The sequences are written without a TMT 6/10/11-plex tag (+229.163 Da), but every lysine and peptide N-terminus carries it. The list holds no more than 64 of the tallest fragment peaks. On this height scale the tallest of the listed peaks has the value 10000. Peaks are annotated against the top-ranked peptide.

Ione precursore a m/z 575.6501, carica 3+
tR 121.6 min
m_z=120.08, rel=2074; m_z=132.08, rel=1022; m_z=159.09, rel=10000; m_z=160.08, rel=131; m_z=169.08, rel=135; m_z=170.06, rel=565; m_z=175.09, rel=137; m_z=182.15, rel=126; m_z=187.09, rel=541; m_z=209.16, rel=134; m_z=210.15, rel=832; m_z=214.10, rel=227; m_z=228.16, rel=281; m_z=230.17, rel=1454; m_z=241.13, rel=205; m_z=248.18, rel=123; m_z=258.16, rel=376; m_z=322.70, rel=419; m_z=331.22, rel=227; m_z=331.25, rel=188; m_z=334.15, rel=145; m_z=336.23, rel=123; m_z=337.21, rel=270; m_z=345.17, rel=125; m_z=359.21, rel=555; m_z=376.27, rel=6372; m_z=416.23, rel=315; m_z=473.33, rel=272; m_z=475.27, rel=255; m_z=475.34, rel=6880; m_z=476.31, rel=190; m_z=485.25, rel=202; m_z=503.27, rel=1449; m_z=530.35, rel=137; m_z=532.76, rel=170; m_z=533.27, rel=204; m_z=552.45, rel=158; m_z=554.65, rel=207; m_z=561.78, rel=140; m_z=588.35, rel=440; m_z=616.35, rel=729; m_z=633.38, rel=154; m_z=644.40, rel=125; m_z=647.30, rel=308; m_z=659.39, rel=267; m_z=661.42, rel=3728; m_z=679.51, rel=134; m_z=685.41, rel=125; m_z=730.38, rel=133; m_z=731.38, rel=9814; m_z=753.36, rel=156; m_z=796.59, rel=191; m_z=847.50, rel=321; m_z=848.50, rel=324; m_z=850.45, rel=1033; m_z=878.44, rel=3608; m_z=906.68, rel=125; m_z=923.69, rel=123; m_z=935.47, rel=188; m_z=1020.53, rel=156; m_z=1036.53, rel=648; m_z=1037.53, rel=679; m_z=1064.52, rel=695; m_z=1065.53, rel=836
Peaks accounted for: y1 (376.27), y2 (475.34), y3 (661.42), y3(2+) (331.22), y4 (847.50), b1 (359.21), b2 (416.23), b3 (503.27), b4 (616.35), b5 (731.38), b6 (878.44), b7 (1064.52), y3-17 (644.40), y3-17(2+) (322.70), b3-18 (485.25), a3 (475.27), a4 (588.35), a6 (850.45), a7 (1036.53), int FW (334.15), Imm-F (120.08), Imm-W (159.09), tag ion (230.17), y4 13C (848.50), a7 13C (1037.53), b7 13C (1065.53)
Putative peptide: EGSIDFWWVK, probability 0.99
Formula: C78[13C]8H123N15[15N]2O20
Matched intensity: 85%
Cleavages seen: 9 of 9
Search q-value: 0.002
Observed mass: 1723.928 Da
Order not shown by the fragments: none

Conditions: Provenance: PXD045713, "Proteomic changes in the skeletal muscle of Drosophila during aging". The sample was taken from Drosophila melanogaster. Sample conditions: run type: fraction series; strain: w1118; material: thorax (skeletal muscle), male; mixed conditions: age 1 week and 8 weeks; fraction: 1. Proteins were cut into peptides with trypsin. How were the spectra acquired? On Orbitrap Fusion, using HCD.